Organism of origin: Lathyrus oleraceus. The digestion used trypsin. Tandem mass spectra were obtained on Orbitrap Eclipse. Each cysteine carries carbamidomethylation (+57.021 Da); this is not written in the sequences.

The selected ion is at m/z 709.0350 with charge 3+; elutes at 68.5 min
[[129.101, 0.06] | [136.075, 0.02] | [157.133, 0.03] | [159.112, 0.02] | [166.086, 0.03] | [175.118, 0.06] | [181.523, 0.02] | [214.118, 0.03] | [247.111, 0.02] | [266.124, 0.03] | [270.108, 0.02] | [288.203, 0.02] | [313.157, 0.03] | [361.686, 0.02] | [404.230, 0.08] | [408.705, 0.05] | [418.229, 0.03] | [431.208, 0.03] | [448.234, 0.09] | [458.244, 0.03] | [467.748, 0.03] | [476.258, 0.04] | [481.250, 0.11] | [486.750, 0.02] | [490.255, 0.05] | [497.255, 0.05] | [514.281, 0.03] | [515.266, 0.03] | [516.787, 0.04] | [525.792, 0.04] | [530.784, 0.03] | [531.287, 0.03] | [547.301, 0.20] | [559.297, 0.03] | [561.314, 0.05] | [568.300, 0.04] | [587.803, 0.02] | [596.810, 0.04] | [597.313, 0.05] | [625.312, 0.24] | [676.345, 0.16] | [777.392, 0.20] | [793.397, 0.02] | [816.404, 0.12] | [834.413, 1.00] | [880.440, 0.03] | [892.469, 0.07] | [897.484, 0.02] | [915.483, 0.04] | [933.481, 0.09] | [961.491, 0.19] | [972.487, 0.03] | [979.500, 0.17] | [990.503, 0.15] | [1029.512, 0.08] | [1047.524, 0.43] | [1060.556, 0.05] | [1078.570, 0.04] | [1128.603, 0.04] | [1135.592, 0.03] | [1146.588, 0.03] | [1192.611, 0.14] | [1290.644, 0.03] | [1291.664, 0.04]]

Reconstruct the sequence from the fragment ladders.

Converting the precursor at m/z 709.0350 (3+) to neutral mass gives 2124.083 Da.

y ladder, read from the C-terminal end, beginning with water plus a proton (19.018):
y1 175.118: +156.100 = R
y2 288.203: +113.085 = L/I
y3 448.234: +160.031 = C(+57.02)
y4 547.301: +99.067 = V
y5 676.345: +129.044 = E
y6 777.392: +101.047 = T
y7 834.413: +57.021 = G
y8 933.481: +99.068 = V
y9 990.503: +57.022 = G
y10 1047.524: +57.021 = G
y11 1146.588: +99.064 = V
y13 1290.644: +144.056 = possibly G + S (order not shown)
Mass difference, last y ion to MH+: 834.45 = a gap (residues unknown)

Stepping through the b ions from the N-terminus, beginning from a proton (1.007):
b2 247.111: +246.104 = possibly M(+15.99) + V (order not shown)
b4 497.255: +250.144 = possibly H + L/I (order not shown)
b5 625.312: +128.057 = Q
b? 892.469: +267.157 = a gap (residues unknown)
b? 979.500: +87.031 = S
b? 1078.570: +99.070 = V
b? 1135.592: +57.022 = G
b? 1192.611: +57.019 = G

b 625.312 plus y 1290.644 differs from the neutral mass plus two protons by 210.14 = possibly L/I + P (order not shown)
b 892.469 plus y 1290.644 differs from the neutral mass plus two protons by 57.02 = G

Result: [246.104][250.144]Q[210.14]GSVGGVGTEVCLR, incomplete where a mass is shown. L is written for L/I.

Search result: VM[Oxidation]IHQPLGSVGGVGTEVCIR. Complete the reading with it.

Gap 246.104 -> VM[Oxidation] (246.104)
Gap 250.144 -> IH (250.143)
Gap 210.14 -> PL (210.137)
Its calculated mass is 2124.082 Da, and the precursor gives 2124.083.

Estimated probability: 0.99
Peak assignments:
  175.12 y1
  214.12 internal VGG
  247.11 b2
  266.12 internal HQ
  288.20 y2
  313.16 b5^2
  361.69 b6^2
  408.71 y7-H2O^2
  418.23 b7^2
  431.21 y3-NH3
  448.23 y3
  458.24 y8-H2O^2
  476.26 internal IHQP
  481.25 b9-H2O^2
  486.75 y9-H2O^2
  490.26 b9^2
  497.26 b4
  530.78 b10-H2O^2
  531.29 b10-H2O^2 isotope
  547.30 y4
  559.30 b11-H2O^2
  561.31 b5-CH4SO
  568.30 b11^2
  587.80 b12-H2O^2
  596.81 b12^2
  597.31 a5
  625.31 b5
  676.35 y5
  777.39 y6
  816.40 y7-H2O
  834.41 y7
  892.47 b8
  933.48 y8
  961.49 b9-H2O
  972.49 y9-H2O
  979.50 b9
  990.50 y9
  1029.51 y10-H2O
  1047.52 y10
  1060.56 b10-H2O
  1078.57 b10
  1135.59 b11
  1146.59 y11
  1192.61 b12
  1290.64 y13